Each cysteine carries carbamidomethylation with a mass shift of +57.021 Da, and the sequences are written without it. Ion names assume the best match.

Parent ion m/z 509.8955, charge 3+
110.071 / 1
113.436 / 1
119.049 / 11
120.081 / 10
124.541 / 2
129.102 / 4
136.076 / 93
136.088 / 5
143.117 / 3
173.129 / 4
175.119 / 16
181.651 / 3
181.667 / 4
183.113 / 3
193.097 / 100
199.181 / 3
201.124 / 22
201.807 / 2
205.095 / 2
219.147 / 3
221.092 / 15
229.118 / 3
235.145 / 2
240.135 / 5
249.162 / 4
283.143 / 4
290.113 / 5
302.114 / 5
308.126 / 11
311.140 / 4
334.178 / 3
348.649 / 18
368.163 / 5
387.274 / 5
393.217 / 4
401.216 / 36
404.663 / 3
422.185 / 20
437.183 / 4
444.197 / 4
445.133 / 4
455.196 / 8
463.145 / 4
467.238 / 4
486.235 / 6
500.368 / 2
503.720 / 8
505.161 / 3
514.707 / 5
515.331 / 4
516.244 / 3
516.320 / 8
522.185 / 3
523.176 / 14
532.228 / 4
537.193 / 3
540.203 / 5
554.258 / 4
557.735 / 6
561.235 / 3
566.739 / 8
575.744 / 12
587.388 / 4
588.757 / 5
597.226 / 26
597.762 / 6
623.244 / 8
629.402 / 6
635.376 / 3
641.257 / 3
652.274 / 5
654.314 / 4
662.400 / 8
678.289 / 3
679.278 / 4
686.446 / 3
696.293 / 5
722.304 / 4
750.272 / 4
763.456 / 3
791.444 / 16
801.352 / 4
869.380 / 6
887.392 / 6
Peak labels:
175.12  y1+
401.22  y3+
540.20  y4+
641.26  y5+
887.39  y7+
444.20  y7++
597.76  y10++
221.09  b2+
334.18  b3+
522.19  y4-H2O+
523.18  y4-NH3+
623.24  y5-H2O+
722.30  y6-H2O+
869.38  y7-H2O+
588.76  y10-H2O++
193.10  a2+
173.13  internal IS-CO
183.11  internal IS-H2O
201.12  internal IS
290.11  internal SGY-H2O
308.13  internal SGY
311.14  internal YF
368.16  internal GYF
455.20  internal SGYF
120.08  imm(F)
136.08  imm(Y)
Ranked matches:
1. GYISGYFVTDPER + an aluminium ion in place of three protons (+23.958 Da) (site open) (fairly high, 90%)
From protein: Chaperonin GroEL 2 (groEL2, P9WPE7)
Location: 196-208
Protein's organism: Mycobacterium tuberculosis

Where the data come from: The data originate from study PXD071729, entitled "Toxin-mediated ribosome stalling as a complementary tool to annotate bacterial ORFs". The sample under study is from Mycobacterium tuberculosis H37Rv. Protein cleavage by trypsin. What were the spectra measured on? Orbitrap Eclipse.